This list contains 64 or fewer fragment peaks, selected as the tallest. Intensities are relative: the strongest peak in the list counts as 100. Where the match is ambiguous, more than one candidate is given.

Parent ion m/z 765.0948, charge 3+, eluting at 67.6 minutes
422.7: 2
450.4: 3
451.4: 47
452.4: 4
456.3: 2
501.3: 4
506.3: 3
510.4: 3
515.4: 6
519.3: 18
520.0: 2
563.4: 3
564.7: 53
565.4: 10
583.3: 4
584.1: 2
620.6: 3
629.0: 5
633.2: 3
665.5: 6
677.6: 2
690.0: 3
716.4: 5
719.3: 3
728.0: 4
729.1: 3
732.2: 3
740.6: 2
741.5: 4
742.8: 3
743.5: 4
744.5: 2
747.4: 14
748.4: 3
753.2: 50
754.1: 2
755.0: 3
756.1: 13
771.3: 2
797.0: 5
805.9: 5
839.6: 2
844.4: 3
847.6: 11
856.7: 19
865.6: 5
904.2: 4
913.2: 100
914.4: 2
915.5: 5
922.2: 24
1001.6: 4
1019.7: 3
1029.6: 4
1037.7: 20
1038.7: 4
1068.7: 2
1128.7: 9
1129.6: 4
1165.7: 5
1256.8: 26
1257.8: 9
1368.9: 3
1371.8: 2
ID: (tmtpro)-YQFTANVQPTSSTIK(tmtpro)
P(correct): 99%
Modifications: a TMTpro tag on the N-terminus and a TMTpro tag on K15 | Elemental formula: C91[13C]14H167N21[15N]4O31 | Calculated mass: 2292.2611 Da | Precursor error: +0.6 ppm | Bond coverage: 10 of 14 | Observed mass: 2292.263 Da
Marked peaks: b14-H2O++ or y14++ 913.2, y2 or b7++ 564.7, y1 451.4, b8 1256.8, b14++ 922.2, y7 1037.7, b13-H2O++ 856.7, y7++ 519.3, b8 iso1 1257.8, b7 1128.7, y3 665.5, b8++ 629.0, y8 1165.7, b5 915.5, b13++ 865.6, b6 1029.6, y8++ 583.3, a6 1001.6, y1 iso1 452.4, b10++ 728.0, y7 iso1 1038.7, b3 743.5, b7 iso1 1129.6, y7-H2O 1019.7, y10++ 690.0, b4 844.4, y5 839.6, b3 iso1 744.5

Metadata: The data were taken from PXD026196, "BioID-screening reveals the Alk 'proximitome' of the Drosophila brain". Derived from Drosophila melanogaster. Experimental condition: material: larval brain; extract: streptavidin pull-down of biotinylated proteins. Protease used: trypsin. The fragmentation method was CID, and the measurements were made on Orbitrap Fusion Lumos. Expect fragment mass errors of up to 0.5 m/z.